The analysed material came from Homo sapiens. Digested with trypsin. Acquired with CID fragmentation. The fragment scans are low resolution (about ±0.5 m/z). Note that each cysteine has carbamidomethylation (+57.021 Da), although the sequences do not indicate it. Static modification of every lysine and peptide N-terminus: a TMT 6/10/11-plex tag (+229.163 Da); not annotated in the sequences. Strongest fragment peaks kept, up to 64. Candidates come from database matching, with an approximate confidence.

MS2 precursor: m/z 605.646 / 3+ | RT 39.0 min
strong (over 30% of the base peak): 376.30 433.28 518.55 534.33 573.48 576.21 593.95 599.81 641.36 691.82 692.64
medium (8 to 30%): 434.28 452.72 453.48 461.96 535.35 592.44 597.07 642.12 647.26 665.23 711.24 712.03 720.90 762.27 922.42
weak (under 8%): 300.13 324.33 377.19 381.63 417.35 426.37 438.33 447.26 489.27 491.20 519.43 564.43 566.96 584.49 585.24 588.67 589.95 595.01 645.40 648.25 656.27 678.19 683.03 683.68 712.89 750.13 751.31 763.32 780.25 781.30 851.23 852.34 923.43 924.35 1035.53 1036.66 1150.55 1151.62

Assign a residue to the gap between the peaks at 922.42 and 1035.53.
The spacing of 113.11 matches leucine or isoleucine (L/I), whose residue mass is 113.08.

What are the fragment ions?
| m/z | ion |
|---|---|
| 376.30 | y1 |
| 433.28 | y2 |
| 534.33 | y3 |
| 665.23 | y4 |
| 447.26 | y6 2+ |
| 589.95 | y9 2+ |
| 922.42 | b6 |
| 461.96 | b6 2+ |
| 1035.53 | b7 |
| 518.55 | b7 2+ |
| 1150.55 | b8 |
| 576.21 | b8 2+ |
| 641.36 | b9 2+ |
| 691.82 | b10 2+ |
| 647.26 | y4-H2O |
| 452.72 | b6-H2O 2+ |
| 711.24 | b11-H2O 2+ |
| 599.81 | parent-H2O 3+ |
| 377.19 | y1 isotope |
| 434.28 | y2 isotope |
| 535.35 | y3 isotope |
| 648.25 | y4-H2O isotope |
| 923.43 | b6 isotope |

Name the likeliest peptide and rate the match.
CSCLTALDMTGK (confidence 0.99)

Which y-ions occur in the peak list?
y1, y2, y3, y4, y6 and y9.